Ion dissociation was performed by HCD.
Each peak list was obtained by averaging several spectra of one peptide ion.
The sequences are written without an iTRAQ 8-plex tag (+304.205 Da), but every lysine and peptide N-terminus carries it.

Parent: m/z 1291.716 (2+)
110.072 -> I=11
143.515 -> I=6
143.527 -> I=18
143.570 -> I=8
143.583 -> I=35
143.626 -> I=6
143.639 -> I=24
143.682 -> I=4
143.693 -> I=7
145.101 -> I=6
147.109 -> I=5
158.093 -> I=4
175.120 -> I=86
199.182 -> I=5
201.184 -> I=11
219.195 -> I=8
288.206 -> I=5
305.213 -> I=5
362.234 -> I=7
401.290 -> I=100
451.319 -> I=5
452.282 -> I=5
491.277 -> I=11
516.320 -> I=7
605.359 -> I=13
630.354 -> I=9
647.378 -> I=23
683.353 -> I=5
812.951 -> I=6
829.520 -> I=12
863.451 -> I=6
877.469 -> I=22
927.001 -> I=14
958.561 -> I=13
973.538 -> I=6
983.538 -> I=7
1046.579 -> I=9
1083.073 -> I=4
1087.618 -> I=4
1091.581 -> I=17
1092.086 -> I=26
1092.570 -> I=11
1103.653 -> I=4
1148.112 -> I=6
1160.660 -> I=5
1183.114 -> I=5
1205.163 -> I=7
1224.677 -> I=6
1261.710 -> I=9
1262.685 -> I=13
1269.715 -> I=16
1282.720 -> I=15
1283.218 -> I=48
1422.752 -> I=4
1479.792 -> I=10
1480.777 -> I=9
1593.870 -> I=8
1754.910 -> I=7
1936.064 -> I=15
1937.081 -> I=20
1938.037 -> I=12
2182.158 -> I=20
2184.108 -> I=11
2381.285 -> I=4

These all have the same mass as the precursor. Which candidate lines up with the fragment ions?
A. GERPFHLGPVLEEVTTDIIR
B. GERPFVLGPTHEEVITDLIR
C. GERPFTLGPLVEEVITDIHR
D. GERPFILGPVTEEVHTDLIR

Best fit: B

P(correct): 0.99
Fragment annotation: 110.07 imm(H) | 158.09 y1-NH3+ | 175.12 y1+ | 288.21 y2+ | 305.21 whole tag | 362.23 b1+ | 401.29 y3+ | 491.28 b2+ | 516.32 y4+ | 630.35 b3-NH3+ | 647.38 b3+ | 812.95 b12++ | 829.52 y7+ | 877.47 b13++ | 927.00 b14++ | 958.56 y8+ | 973.54 b6-NH3+ | 983.54 b15++ | 1046.58 y18++ | 1083.07 b17-NH3++ | 1087.62 y9+ | 1091.58 b17++ | 1092.09 b17++ iso1 | 1092.57 b17++ iso2 | 1103.65 b7+ | 1148.11 b18++ | 1160.66 b8+ | 1224.68 y10+ | 1282.72 prec-H2O++ | 1283.22 prec-NH3++ | 1422.75 y12+ | 1479.79 y13+ | 1480.78 y13+ iso1 | 1936.06 y17+ | 1937.08 y17+ iso1 | 2182.16 b17+